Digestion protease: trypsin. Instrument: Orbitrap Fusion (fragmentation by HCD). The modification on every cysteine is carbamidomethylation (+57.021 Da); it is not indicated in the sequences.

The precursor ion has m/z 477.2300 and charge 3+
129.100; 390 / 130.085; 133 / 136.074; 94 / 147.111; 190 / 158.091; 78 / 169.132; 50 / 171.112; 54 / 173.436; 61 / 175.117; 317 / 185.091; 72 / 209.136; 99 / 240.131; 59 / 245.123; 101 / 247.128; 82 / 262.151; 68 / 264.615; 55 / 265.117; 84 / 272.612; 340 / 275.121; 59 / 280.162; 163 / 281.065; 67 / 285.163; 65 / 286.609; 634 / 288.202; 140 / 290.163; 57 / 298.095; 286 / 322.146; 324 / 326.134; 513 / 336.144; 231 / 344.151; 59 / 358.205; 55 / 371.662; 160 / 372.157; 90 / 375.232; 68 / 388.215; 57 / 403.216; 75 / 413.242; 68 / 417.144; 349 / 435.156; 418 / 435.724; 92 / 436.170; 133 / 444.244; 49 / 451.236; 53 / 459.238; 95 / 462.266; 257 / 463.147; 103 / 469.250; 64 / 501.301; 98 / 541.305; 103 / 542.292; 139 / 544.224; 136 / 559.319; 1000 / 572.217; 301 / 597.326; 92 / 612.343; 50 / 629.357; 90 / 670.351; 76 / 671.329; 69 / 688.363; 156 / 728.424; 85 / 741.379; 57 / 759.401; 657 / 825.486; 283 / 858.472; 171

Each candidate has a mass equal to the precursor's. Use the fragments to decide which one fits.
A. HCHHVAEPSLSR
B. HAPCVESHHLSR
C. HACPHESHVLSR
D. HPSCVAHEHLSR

The answer is A. Count of matched b and y ions: 15 for A, 3 for B, 3 for C and 4 for D.

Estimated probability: 0.99
Ions assigned: 158.09 y1-NH3, 171.11 internal VA, 175.12 y1, 185.09 internal PS, 245.12 y2-NH3, 262.15 y2, 280.16 y5++, 286.61 b4++, 298.10 b2, 336.14 b5++, 358.21 y3-NH3, 371.66 b6++, 375.23 y3, 417.14 b3-H2O, 435.16 b3, 462.27 y4, 541.31 y5-H2O, 542.29 y5-NH3, 559.32 y5, 572.22 b4, 670.35 y6-H2O, 671.33 y6-NH3, 688.36 y6, 741.38 y7-H2O, 759.40 y7, 858.47 y8